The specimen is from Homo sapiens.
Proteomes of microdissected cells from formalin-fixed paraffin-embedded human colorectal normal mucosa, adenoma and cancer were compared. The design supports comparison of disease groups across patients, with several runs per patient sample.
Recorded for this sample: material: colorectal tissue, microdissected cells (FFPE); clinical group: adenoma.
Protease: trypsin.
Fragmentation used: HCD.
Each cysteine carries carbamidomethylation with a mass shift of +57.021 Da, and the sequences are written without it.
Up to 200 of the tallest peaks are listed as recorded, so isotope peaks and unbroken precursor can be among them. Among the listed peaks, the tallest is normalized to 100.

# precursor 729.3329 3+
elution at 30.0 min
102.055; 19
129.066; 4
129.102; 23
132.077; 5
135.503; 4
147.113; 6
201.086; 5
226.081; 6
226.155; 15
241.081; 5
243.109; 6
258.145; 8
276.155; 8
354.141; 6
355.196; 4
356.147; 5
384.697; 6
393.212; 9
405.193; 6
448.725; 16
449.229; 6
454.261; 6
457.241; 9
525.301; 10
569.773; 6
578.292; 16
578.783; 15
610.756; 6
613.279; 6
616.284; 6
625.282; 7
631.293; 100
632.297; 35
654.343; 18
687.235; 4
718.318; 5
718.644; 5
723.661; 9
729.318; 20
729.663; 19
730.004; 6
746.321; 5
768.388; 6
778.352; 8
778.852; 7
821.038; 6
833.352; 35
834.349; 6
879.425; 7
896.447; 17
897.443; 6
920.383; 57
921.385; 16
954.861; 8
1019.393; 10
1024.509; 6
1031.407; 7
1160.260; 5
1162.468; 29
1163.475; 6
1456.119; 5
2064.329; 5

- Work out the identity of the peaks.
  y1 at 147.113 | y2 at 276.155 | y3 at 405.193 | y5 at 631.293 | y6 at 746.321 | y7 at 833.352 | y8 at 920.383 | b2 at 226.155 | b3 at 355.196 | b4 at 454.261 | b5 at 525.301 | b6 at 654.343 | b7 at 768.388 | b7^2+ at 384.697 | b8 at 896.447 | b8^2+ at 448.725 | b9 at 1024.509 | b10^2+ at 569.773 | b14^2+ at 778.352 | y1-18 at 129.102 | y2-18 at 258.145 | y5-18 at 613.279 | y9-17 at 1031.407 | b8-17 at 879.425 | precursor-17^3+ at 723.661 | int(AE) at 201.086 | int(NQ) at 243.109 | int(PEE) at 356.147 | immonium E at 102.055 | b8^2+ isotope at 449.229 | y5 isotope at 632.297 | b14^2+ isotope at 778.852 | y7 isotope at 834.349 | b8 isotope at 897.443 | y8 isotope at 921.385

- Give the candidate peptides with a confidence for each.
  PKEVAENQQNQSSDPEEEK
Estimated probability: 0.99
Runners-up: nothing close

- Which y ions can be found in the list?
  y1, y2, y3, y5, y6, y7 and y8.

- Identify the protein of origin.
  Band 4.1-like protein 2 (EPB41L2, O43491), residues 27 to 45.